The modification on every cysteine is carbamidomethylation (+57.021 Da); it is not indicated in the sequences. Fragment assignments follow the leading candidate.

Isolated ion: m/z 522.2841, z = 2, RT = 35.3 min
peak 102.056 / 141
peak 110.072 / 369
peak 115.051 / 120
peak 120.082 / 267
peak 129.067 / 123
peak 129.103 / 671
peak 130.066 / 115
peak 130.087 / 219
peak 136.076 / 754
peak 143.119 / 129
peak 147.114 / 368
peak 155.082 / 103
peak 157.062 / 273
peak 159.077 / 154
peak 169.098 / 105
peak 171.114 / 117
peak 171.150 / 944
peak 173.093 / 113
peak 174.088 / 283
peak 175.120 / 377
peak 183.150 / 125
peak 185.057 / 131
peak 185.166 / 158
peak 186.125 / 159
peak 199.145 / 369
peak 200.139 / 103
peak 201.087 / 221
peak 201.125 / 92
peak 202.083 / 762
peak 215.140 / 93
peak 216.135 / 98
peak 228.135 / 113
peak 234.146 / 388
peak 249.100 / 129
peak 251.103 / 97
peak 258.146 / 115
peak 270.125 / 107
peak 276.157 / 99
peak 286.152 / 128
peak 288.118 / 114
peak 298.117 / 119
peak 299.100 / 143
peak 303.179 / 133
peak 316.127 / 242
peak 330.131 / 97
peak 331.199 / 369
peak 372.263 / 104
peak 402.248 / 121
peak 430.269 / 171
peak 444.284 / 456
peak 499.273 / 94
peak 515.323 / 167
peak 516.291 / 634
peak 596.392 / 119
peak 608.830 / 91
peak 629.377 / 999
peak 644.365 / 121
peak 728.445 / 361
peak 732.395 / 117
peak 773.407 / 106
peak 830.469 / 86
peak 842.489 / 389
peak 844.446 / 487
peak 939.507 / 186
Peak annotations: 175.120 y(1) +R | 303.179 y(2) +Q | 402.248 y(3) +V | 516.291 y(4) +N | 629.377 y(5) +I | 728.445 y(6) +V | 842.489 y(7) +N | 202.083 b(2) +NS | 316.127 b(3) +N | 286.152 y(2)-NH3 | 185.057 b(2)-NH3 | 298.117 b(3)-H2O | 299.100 b(3)-NH3 | 174.088 a(2)
First choice: NSNVINVQR
Chance of being right: 99%
Next best: none
Theoretical neutral mass: 1042.5520 Da
Mass error: +1.6 ppm
Intensity explained: 32%
Backbone bonds with an ion: 7 of 8
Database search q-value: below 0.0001
Protein: Mitochondrial inner membrane i-AAA protease complex subunit MGR1 (MGR1, Q5AHC2)
Residues: 222-230
Precursor neutral mass: 1042.554 Da
Stretches of unproven order: N1-S2
Probably co-isolated: VVAEEAPISK (2+, m/z 521.79): 147.114 y(1) | 199.145 b(2) | 234.146 y(2) | 444.284 y(4) | 515.323 y(5) | 644.365 y(6) | 773.407 y(7) | 844.446 y(8)

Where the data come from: Taxonomy: Candida albicans. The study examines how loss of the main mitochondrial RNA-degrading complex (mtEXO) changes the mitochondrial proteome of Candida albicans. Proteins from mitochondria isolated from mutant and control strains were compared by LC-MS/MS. Sample conditions: material: isolated mitochondria; extract: FASP trypsin digest. The proteins were cleaved with trypsin. Spectra from LTQ Orbitrap Elite, fragmentation method HCD.